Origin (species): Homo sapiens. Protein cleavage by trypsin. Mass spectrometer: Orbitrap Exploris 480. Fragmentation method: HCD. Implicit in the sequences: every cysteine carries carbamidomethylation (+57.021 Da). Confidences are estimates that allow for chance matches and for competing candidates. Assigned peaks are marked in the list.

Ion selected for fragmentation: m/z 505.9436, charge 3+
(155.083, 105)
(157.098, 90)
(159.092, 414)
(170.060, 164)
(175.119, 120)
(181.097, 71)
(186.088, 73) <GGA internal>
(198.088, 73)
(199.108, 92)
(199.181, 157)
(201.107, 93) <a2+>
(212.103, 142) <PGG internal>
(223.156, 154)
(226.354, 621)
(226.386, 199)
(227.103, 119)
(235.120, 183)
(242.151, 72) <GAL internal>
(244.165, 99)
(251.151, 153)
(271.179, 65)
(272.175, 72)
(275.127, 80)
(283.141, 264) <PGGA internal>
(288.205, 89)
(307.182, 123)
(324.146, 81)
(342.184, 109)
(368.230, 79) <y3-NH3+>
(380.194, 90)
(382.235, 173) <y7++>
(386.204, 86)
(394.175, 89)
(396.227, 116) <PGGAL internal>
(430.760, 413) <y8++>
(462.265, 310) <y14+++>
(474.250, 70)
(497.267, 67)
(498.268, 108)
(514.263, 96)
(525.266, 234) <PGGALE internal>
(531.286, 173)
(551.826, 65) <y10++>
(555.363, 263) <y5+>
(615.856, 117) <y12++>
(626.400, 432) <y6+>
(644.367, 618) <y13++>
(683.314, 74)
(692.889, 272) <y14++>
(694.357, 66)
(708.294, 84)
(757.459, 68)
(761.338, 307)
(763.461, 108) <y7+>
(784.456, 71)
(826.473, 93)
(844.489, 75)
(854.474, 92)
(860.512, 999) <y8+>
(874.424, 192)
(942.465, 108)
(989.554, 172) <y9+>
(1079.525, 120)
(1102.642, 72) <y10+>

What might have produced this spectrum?
MPGGALEPHAGLRPL
Conf.: 99%